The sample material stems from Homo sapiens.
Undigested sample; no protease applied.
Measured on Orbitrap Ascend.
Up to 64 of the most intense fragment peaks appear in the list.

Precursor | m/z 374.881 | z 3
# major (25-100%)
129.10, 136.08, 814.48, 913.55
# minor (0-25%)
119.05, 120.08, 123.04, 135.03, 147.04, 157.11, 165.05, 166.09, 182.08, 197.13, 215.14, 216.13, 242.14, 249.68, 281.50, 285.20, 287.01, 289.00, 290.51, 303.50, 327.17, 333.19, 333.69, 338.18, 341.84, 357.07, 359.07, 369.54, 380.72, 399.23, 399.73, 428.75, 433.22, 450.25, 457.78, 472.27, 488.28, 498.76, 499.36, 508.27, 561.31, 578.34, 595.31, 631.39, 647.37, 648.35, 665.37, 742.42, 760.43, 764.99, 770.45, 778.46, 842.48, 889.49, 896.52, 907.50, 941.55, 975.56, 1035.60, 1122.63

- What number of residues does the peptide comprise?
  9 amino acid residues.

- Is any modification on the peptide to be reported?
  Negative.

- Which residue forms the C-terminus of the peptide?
  Residue: phenylalanine (F).

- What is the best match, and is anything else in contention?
  #1 SKELSKRQF 0.99

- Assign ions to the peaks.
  {"889.49": "y7-H2O", "665.37": "y5", "907.50": "y7", "1122.63": "prec", "120.08": "Imm-F", "1035.60": "y8", "778.46": "y6", "450.25": "y3", "578.34": "y4", "166.09": "y1", "216.13": "b2", "648.35": "y5-NH3", "647.37": "y5-H2O", "433.22": "y3-NH3", "561.31": "y4-NH3", "327.17": "b3-H2O", "333.19": "y5²⁺"}

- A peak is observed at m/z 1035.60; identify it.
  m/z 1035.60 is labelled y8, which refers to the last 8 residues (KELSKRQF), charge 1+.

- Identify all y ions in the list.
  y1, y3, y4, y5, y6, y7 and y8.

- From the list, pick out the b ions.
  b2.

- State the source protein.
  Cell cycle progression protein 1 (CCPG1, Q9ULG6), residues 203 to 211.